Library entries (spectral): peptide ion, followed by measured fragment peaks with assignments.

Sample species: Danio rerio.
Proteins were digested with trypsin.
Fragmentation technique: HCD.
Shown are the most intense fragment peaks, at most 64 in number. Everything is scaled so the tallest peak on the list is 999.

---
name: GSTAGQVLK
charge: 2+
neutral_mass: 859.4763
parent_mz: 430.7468
ms2:
  99.056: 311
  101.071: 86  # Q immonium
  110.071: 60
  117.066: 249  # a2
  127.051: 60  # b2-H2O
  127.087: 125
  129.066: 37  # AG internal
  129.103: 299  # y1-H2O
  130.087: 296  # y1-NH3
  136.076: 46
  143.082: 49
  143.118: 40
  145.061: 218  # b2
  145.098: 253  # TA-CO internal
  147.113: 484  # y1
  155.082: 134  # TA-H2O internal
  161.092: 45
  171.077: 52
  171.114: 39
  173.093: 162  # TA internal
  175.108: 53
  175.120: 43
  182.093: 61
  186.088: 159  # GQ internal
  196.109: 43
  200.104: 47
  210.088: 184
  212.104: 46
  227.226: 78
  228.099: 267  # b3-H2O
  228.134: 41  # QV internal
  242.187: 45  # y2-H2O
  253.130: 70
  257.125: 204  # AGQ internal
  260.198: 365  # y2
  285.156: 255  # GQV internal
  299.136: 62  # b4-H2O
  308.196: 71  # y6++
  321.204: 38
  328.199: 53
  340.164: 36
  346.192: 53
  349.714: 186  # y7-H2O++
  356.194: 135  # AGQV internal
  358.173: 68  # TAGQ internal
  359.266: 136  # y3
  378.225: 68
  384.225: 311
  398.242: 37  # GQVL internal
  404.223: 48
  409.184: 72
  439.232: 47
  457.241: 46
  466.206: 46
  469.278: 47
  470.297: 38  # y4-NH3
  487.326: 73  # y4
  508.252: 77
  544.347: 999  # y5
  565.275: 36
  615.384: 888  # y6
  657.348: 60
  691.378: 69
  716.432: 257  # y7
Match confidence: 99%

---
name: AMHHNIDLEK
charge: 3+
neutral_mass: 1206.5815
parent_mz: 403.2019
ms2:
  127.087: 999
  129.103: 566  # y1-H2O
  130.087: 499  # y1-NH3
  131.028: 45
  147.113: 563  # y1
  166.062: 54
  175.090: 430  # a2
  175.119: 63
  200.140: 73
  201.124: 165  # ID-CO internal
  203.085: 64  # b2
  227.226: 105
  229.119: 165  # ID internal
  237.633: 47
  239.106: 39  # b4++
  240.135: 102
  241.113: 41  # MH-CO internal
  243.134: 47  # LE internal
  247.131: 71  # HH-CO internal
  252.081: 47
  252.110: 138  # HN internal
  258.099: 102
  258.145: 317  # y2-H2O
  269.107: 208  # MH internal
  273.616: 54
  275.126: 222  # HH internal
  276.156: 205  # y2
  296.127: 144  # b5++
  303.154: 67
  309.143: 82
  312.179: 134
  322.133: 43  # b3-H2O
  330.158: 60
  338.672: 163
  340.145: 191  # b3
  343.161: 61  # NID internal
  349.174: 56
  365.194: 38  # HNI internal
  371.159: 86
  374.664: 73
  389.170: 84  # HHN internal
  389.241: 196  # y3
  406.167: 60  # MHH internal
  410.183: 237  # b7++
  434.730: 152  # y7++
  449.209: 125  # a4
  477.203: 121  # b4
  480.221: 161  # HNID internal
  503.260: 247  # y8++
  504.267: 284  # y4
  520.211: 50  # MHHN internal
  591.247: 193  # b5
  593.305: 69
  597.315: 49
  598.316: 51
  617.281: 218
  617.352: 84  # y5
  722.348: 72
  730.368: 70
  731.396: 163  # y6
  748.320: 46
  819.358: 153  # b7
  859.409: 61
  868.455: 212  # y7
Match confidence: 99%

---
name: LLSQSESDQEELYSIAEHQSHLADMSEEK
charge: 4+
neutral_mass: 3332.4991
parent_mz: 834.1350
ms2:
  244.094: 105  # DQ internal
  258.107: 140  # QE internal
  258.145: 174  # y2-H2O
  259.093: 124  # EE internal
  276.156: 266  # y2
  281.970: 117
  314.208: 122  # b3
  329.119: 106
  331.235: 108
  414.162: 117
  442.270: 106  # b4
  529.299: 110  # b5
  589.209: 135
  623.274: 462  # y5
  653.299: 131
  694.505: 135
  706.319: 256  # y12++
  722.145: 112
  726.358: 161
  738.300: 168  # y6
  770.838: 319  # y13++
  806.359: 593  # y14++
  809.336: 291  # y7
  825.381: 147  # y21+++
  850.864: 117
  860.414: 122
  862.895: 232  # y15++
  863.407: 180
  898.416: 167
  906.417: 999  # y16++
  914.895: 127
  922.423: 259  # y8
  978.947: 183  # y17-H2O++
  987.951: 796  # y17++
  1002.108: 239
  1044.497: 657  # y18++
  1059.483: 129  # y9
  1109.015: 352  # y19++
  1146.512: 285  # y10
  1173.531: 167  # y20++
  1174.034: 301  # y20++ isotope
  1229.558: 155
  1238.066: 170
  1246.545: 263  # b11
  1274.569: 157  # y11
  1275.568: 190  # y11 isotope
  1295.073: 276  # y22++
  1330.090: 145  # y23-NH3++
  1338.593: 175  # y23++
  1394.609: 142  # y12-NH3
  1411.632: 230  # y12
  1447.136: 275
  1611.708: 194  # y14
  2283.321: 126
Match confidence: 99%

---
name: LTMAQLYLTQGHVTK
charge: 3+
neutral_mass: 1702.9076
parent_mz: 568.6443
ms2:
  152.107: 230
  157.098: 205
  169.134: 114
  173.129: 207  # VT-CO internal
  175.091: 163  # MA-CO internal
  175.119: 106
  183.077: 161
  187.145: 790  # a2
  195.088: 80  # GH internal
  197.129: 454  # b2-H2O
  200.104: 490  # AQ internal
  201.124: 106  # VT internal
  203.085: 158  # MA internal
  205.101: 276  # TM-CO internal
  214.156: 159  # QL-CO internal
  215.140: 759  # b2
  225.124: 192
  227.223: 110
  233.096: 252  # TM internal
  242.150: 122  # QL internal
  243.134: 92
  248.161: 214  # y2
  249.160: 211  # LY-CO internal
  277.156: 170  # LY internal
  283.144: 72
  294.157: 99  # GHV internal
  304.134: 96  # TMA internal
  308.161: 73
  313.188: 220  # AQL internal
  326.171: 210
  328.170: 153  # b3-H2O
  331.144: 415  # MAQ internal
  347.230: 116  # y3
  354.166: 143
  424.194: 87  # TQGH internal
  432.192: 100  # TMAQ internal
  444.229: 111  # MAQL internal
  484.288: 129  # y4
  523.262: 180
  527.267: 102  # b5-H2O
  541.311: 366  # y5
  545.277: 125  # b5
  618.325: 81
  635.353: 128  # y11-H2O++
  635.849: 152  # y11-NH3++
  636.348: 159  # y11-NH3++ isotope
  640.350: 84  # b6-H2O
  652.343: 138  # y6-NH3
  658.362: 72  # b6
  669.369: 274  # y6
  677.363: 300
  700.342: 89
  752.408: 74  # y7-H2O
  770.417: 999  # y7
  799.414: 118
  808.404: 135
  865.492: 91  # y8-H2O
  883.502: 750  # y8
  936.462: 82
  1028.553: 99  # y9-H2O
  1046.566: 924  # y9
  1159.650: 471  # y10
  1287.708: 73  # y11
  1358.747: 85  # y12
Match confidence: 99%

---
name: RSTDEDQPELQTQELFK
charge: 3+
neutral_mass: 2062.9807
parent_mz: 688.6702
ms2:
  175.119: 38
  199.108: 227  # PE-CO internal
  226.156: 46
  227.103: 396  # PE internal
  227.229: 41
  230.114: 60  # QT internal
  242.150: 38  # LQ internal
  244.094: 50  # DQ internal
  258.109: 42  # QE internal
  294.182: 172  # y2
  295.133: 36  # b5++
  340.187: 62  # PEL internal
  341.146: 35  # DQP internal
  341.183: 34
  345.189: 40  # b3
  352.646: 50  # b6++
  359.157: 72  # TQE internal
  371.194: 40  # ELQ internal
  373.257: 46
  407.266: 93  # y3
  460.216: 313  # b4
  465.203: 34  # b8++
  468.245: 54  # QPEL internal
  470.189: 57  # EDQP internal
  472.240: 50  # ELQT internal
  536.309: 86  # y4
  561.264: 40  # a5
  583.273: 33
  589.259: 322  # b5
  600.299: 53
  607.827: 42  # y10-H2O++
  608.324: 48  # y10-H2O++ isotope
  616.831: 123  # y10++
  624.852: 44
  632.301: 41
  664.368: 93  # y5
  680.394: 42
  686.275: 73  # b6-H2O
  704.286: 920  # b6
  721.313: 203
  765.416: 311  # y6
  804.349: 136  # a7
  811.506: 102
  814.337: 44  # b7-H2O
  815.320: 90  # b7-NH3
  826.396: 40
  832.345: 999  # b7
  875.464: 75  # y7-H2O
  876.451: 157  # y7-NH3
  893.474: 254  # y7
  939.484: 33
  979.598: 59
  1006.559: 312  # y8
  1030.449: 60  # a9
  1036.617: 164
  1041.416: 68  # b9-NH3
  1058.441: 310  # b9
  1117.594: 33  # y9-H2O
  1118.591: 35  # y9-H2O isotope
  1135.602: 114  # y9
  1151.645: 86
  1171.528: 57  # b10
  1232.655: 193  # y10
  1248.695: 75
Match confidence: 99%